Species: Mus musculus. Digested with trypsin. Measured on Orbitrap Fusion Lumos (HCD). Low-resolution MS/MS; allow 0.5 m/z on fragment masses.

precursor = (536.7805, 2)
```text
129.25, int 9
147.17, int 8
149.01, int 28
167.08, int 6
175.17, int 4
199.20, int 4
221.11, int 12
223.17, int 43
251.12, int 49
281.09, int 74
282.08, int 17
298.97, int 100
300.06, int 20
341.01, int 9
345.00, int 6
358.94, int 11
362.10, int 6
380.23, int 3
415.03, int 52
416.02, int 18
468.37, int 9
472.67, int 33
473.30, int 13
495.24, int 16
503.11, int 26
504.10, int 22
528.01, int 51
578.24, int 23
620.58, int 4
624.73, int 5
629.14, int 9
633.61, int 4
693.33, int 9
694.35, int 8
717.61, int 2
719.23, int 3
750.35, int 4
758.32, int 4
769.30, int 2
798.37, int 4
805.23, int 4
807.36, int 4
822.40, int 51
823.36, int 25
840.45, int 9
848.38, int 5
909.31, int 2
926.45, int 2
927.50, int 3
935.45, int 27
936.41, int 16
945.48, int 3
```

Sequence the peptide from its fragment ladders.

Precursor neutral mass is 1071.546 Da (m/z 536.7805, charge state 2+).

From a start of water plus a proton (19.018), the y ions read from the C-terminal end:
y1 147.17: +128.15 = K/Q
y ion 578.24: +431.07 = residues left unassigned
y ion 693.33: +115.09 = D
y ion 822.40: +129.07 = E
y ion 935.45: +113.05 = L/I
From the last y ion to the whole peptide (MH+): 137.10 = H

Beginning at a proton (1.007), read the b ions from the N-terminus:
b2 251.12: +250.11 = a gap, perhaps H + L/I, or S + Y
b3 380.23: +129.11 = E
b4 495.24: +115.01 = D
b6 798.37: +303.13 = a gap, perhaps F + R, or M(+15.99) + R
b7 926.45: +128.08 = K/Q
What remains between the final b ion and the whole peptide (MH+, less water)? 128.09 = K/Q

Putting the steps together: HLED{303.13}(K/Q)(K/Q). This is not a full sequence. L = Leu or Ile.

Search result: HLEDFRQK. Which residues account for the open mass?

303.13: FR, 303.170 by calculation
Total: 1071.546 Da calculated, 1071.546 Da from the precursor.

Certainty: high
Ion assignments:
147.17	y1+ +K
578.24	y4+ +FRQ
693.33	y5+ +D
822.40	y6+ +E
935.45	y7+ +L
468.37	y7++
251.12	b2+ +HL
380.23	b3+ +E
495.24	b4+ +D
798.37	b6+ +FR
926.45	b7+ +Q
362.10	b3-H2O+
909.31	b7-NH3+
223.17	a2+
528.01	prec-H2O++
823.36	y6+ isotope
936.41	y7+ isotope